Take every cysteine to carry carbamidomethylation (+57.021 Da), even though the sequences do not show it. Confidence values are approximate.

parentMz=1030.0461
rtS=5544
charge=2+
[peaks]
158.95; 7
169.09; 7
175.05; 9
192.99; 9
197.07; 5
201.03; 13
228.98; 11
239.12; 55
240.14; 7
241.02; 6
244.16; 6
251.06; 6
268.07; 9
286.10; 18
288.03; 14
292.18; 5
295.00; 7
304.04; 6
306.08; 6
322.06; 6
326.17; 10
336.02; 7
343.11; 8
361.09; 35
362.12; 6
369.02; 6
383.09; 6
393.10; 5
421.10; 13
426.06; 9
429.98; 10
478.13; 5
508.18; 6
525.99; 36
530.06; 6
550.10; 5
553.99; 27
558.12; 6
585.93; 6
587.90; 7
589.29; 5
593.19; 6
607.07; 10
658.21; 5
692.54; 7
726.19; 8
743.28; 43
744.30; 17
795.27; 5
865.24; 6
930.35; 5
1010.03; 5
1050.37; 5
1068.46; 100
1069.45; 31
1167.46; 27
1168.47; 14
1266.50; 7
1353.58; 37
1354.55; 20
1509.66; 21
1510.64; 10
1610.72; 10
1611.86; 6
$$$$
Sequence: DLGYTGVSVVPVEPIGDSVR
Certainty: 99%
Calculated mass: 2058.0633 Da
Intensity explained: 59%
Bond coverage: 12 of 19
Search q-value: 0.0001
Ion assignments: y1 175.05, a2 201.03, b2 228.98, b3-H2O 268.07, b3 286.10, y3-H2O 343.11, y3 361.09, y3 13C 362.12, a4 421.10, b5 550.10, b6 607.07, y7-NH3 726.19, y7 743.28, y7 13C 744.30, y10-H2O 1050.37, y10 1068.46, y10 13C 1069.45, y11 1167.46, y11 13C 1168.47, y12 1266.50, y13 1353.58, y13 13C 1354.55, y15 1509.66, y15 13C 1510.64, y16 1610.72, y16 13C 1611.86

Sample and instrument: Species in the dataset: Vibrio cholerae O1 biovar El Tor str. N16961 and Vibrio phage ICP1_2006_E. Sample conditions: strain: ICP1_2006_Dha_E deltaCRISPR deltacas2-3; material: purified ICP1 virions; genotype: PLE-negative host; treatment: infection with ICP1_2006_Dha_E deltaCRISPR deltacas2-3 at MOI 2.5. Digest: trypsin. Instrument: Orbitrap Fusion Lumos; fragmentation: HCD. MS2 resolution: low (0.5 m/z tolerance).